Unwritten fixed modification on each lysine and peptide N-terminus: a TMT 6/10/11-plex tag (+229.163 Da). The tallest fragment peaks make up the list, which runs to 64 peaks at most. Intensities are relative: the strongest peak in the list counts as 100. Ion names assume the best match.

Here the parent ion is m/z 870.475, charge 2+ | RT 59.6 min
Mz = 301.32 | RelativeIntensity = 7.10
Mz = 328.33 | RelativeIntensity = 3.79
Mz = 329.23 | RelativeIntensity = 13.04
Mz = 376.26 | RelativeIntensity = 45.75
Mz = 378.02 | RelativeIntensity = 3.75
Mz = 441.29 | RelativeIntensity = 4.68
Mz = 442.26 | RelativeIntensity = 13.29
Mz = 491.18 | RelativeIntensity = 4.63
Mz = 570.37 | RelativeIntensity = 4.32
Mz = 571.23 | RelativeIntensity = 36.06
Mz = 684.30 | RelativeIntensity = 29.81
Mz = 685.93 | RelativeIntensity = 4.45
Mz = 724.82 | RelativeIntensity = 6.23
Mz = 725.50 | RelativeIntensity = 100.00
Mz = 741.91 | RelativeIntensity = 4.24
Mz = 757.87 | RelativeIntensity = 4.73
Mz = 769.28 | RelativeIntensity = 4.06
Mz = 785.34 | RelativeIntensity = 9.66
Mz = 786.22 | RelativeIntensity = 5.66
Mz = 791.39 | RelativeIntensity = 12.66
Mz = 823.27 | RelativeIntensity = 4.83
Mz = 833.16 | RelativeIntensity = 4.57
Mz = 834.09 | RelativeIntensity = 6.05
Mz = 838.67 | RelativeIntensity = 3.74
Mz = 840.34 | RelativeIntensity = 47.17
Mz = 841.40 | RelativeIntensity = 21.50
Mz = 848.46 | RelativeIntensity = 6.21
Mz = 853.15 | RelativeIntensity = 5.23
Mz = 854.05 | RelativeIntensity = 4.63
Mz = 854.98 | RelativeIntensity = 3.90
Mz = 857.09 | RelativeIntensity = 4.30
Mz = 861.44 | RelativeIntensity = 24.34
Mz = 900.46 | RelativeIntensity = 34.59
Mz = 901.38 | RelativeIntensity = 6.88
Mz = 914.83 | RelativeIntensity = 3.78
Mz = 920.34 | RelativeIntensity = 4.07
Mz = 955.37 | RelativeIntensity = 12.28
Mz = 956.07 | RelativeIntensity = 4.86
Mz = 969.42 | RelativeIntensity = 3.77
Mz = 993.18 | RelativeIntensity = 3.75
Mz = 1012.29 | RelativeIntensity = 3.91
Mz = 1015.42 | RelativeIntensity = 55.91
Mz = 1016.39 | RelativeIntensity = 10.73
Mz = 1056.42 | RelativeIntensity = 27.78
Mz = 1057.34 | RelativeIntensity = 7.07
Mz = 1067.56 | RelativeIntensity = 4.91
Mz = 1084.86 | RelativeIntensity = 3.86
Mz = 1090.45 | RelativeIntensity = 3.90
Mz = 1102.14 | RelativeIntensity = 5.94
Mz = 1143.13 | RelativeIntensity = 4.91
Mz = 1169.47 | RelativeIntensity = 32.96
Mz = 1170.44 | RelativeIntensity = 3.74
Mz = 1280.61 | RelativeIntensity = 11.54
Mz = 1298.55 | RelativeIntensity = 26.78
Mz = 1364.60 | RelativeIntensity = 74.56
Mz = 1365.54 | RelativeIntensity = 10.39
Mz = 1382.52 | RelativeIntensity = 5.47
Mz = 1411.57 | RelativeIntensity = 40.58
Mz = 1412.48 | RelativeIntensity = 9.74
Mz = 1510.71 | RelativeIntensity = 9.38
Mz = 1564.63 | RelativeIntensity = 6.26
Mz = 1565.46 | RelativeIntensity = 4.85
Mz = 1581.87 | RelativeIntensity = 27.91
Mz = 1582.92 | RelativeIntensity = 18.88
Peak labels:
376.26 y1
491.18 y2
725.50 y4
840.34 y5
955.37 y6
1056.42 y7
1169.47 y8
1298.55 y9
1411.57 y10
329.23 b1
442.26 b2
571.23 b3
684.30 b4
785.34 b5
900.46 b6
1015.42 b7
1364.60 b10
823.27 y5-17
1280.61 y9-18
861.44 parent-18^2
786.22 b5 isotope
841.40 y5 isotope
901.38 b6 isotope
1016.39 b7 isotope
1057.34 y7 isotope
1170.44 y8 isotope
1365.54 b10 isotope
1412.48 y10 isotope
Possible sequences: {"VIELTDDSFDK": 0.99}
Mods: only the fixed ones; Calculated monoisotopic mass: 1738.9395 Da; Matched intensity: 77%; Bonds covered: 9 of 10; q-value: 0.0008; From protein: Protein disulfide-isomerase A6 (PDIA6, Q15084); Location: 162-172; Precursor neutral mass: 1738.935 Da; Peptide ends: one end was not made by the enzyme

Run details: Source organism: Homo sapiens. Sample details: material: nuclear lysate; extract: streptavidin enrichment of biotin-tagged chromatin proteins. Proteins were subjected to digestion with trypsin. Instrument: LTQ Orbitrap; fragmentation: CID. Expect fragment mass errors of up to 0.5 m/z.